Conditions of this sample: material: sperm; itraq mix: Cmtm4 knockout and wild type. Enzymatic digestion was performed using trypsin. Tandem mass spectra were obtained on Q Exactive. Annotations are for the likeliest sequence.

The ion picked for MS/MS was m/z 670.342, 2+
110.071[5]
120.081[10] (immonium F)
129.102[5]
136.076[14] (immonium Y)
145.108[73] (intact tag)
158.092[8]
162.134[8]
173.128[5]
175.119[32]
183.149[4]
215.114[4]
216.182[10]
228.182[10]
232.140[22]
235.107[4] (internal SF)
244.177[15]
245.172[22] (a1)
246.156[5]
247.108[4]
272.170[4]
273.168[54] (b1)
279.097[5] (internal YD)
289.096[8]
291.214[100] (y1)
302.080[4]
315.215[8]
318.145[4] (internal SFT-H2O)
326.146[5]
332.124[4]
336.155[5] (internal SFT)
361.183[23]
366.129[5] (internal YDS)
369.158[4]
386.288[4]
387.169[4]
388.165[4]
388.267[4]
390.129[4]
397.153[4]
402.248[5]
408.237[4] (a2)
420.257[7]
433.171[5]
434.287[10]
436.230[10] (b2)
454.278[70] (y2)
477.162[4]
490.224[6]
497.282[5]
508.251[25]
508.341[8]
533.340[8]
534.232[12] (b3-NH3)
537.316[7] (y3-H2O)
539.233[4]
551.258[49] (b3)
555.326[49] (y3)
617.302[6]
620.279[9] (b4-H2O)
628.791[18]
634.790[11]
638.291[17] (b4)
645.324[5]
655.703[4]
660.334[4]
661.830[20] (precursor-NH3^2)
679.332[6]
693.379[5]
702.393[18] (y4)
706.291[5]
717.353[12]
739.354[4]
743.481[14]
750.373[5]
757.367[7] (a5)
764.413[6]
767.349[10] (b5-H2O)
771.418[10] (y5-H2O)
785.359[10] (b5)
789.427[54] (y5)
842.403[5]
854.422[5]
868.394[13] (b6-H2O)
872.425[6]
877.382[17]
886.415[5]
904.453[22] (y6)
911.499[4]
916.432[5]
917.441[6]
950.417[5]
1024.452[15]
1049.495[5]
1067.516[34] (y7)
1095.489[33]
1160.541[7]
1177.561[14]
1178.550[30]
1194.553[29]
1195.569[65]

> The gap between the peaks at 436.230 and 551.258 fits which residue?
The separation is 115.028, consistent with aspartate (D) at residue mass 115.027.

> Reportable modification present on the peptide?
Yes, it is modified: an iTRAQ 4-plex tag on the N-terminus and an iTRAQ 4-plex tag on K8.

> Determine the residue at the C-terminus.
Lysine, K.

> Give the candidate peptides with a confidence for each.
[iTRAQ4plex]-QYDSFTYK[iTRAQ4plex] 99%

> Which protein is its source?
Transmembrane emp24 domain-containing protein 3 (Tmed3, Q78IS1), residues 88 to 95.

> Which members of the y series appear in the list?
y1, y2, y3, y4, y5, y6 and y7.

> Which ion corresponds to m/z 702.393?
The peak at m/z 702.393 is the ion y4, which here means the last 4 residues (FTYK), charge 1+.